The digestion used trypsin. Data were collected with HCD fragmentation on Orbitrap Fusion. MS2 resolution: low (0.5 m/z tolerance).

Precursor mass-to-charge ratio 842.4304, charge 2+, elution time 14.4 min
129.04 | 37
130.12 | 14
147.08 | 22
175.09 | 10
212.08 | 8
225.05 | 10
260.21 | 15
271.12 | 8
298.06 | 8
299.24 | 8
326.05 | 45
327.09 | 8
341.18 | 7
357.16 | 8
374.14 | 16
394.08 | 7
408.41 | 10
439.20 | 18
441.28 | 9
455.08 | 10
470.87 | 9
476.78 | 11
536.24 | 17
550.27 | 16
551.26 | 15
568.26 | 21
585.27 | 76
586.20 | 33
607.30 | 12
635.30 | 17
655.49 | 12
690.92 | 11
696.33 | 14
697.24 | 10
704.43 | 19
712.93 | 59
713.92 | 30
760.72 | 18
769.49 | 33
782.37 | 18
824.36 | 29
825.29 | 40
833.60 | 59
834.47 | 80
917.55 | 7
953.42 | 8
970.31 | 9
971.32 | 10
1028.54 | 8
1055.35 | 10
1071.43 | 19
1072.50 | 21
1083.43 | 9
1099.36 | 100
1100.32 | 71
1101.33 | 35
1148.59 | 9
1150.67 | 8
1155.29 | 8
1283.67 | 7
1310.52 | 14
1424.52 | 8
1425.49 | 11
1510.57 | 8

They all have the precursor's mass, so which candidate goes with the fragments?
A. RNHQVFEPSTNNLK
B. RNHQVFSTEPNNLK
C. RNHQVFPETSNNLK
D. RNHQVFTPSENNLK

Final answer: B, RNHQVFSTEPNNLK. Compare the matched b and y ions: 14 for A, 19 for B, 14 for C and 15 for D.

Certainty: 99%
Fragment annotation: b9 1099.36, y5 585.27, b9 M+1 1100.32, prec-H2O^2 833.60, b12^2 712.93, a1 129.04, y5 M+1 586.20, b13^2 769.49, y1 147.08, y5-NH3 568.26, b6 782.37, b4 536.24, b5 635.30, y3 374.14, b9^2 550.27, y2 260.21, b11 1310.52, y6-H2O 696.33, a5 607.30, y7^2 408.41, b8 970.31, y10 1148.59, y3-NH3 357.16, b2 271.12, b12 1424.52, b8-NH3 953.42, y13-NH3 1510.57